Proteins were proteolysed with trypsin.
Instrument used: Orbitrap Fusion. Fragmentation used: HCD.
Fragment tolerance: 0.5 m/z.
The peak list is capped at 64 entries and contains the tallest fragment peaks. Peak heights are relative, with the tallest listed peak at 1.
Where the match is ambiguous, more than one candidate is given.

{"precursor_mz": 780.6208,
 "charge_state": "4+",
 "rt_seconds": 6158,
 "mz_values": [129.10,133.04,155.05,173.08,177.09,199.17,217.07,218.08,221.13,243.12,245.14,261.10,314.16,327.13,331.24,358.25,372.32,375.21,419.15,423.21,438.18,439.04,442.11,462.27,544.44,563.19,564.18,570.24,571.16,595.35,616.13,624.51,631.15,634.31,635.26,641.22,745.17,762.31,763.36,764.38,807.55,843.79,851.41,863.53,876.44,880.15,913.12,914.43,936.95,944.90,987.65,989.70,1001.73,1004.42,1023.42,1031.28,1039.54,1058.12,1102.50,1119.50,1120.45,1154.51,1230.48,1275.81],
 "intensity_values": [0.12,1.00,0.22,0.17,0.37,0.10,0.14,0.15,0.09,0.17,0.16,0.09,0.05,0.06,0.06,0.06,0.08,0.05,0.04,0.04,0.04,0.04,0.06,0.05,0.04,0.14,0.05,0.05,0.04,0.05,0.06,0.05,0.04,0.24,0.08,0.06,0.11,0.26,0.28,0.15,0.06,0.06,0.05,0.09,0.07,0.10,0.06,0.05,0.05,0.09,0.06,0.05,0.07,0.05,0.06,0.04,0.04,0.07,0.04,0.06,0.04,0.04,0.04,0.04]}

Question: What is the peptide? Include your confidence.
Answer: ALEQQAEEMKTQLEELEDELQATEDAK [firm, 99%]

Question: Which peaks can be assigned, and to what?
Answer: y7 (762.31); y6 (634.31); y2 (218.08); y5 (563.19); y1-H2O (129.10); b15^2 (880.15); y6 M+1 (635.26); b6 (641.22); y10 (1119.50); b4 (442.11); b3 (314.16); y5 M+1 (564.18); y4 (462.27); b5 (570.24); y9 (1004.42); y10 M+1 (1120.45); y22^2 (1275.81); y8^2 (438.18); y11-H2O (1230.48)

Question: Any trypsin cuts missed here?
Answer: Yes; the enzyme missed 1, after K10.

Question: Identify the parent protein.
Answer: Myosin-9 (myh9.L, O93522), residues 1529 to 1555 (other genes whose proteins hold it: 1).

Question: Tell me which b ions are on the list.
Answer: b3, b4, b5, b6 and b15.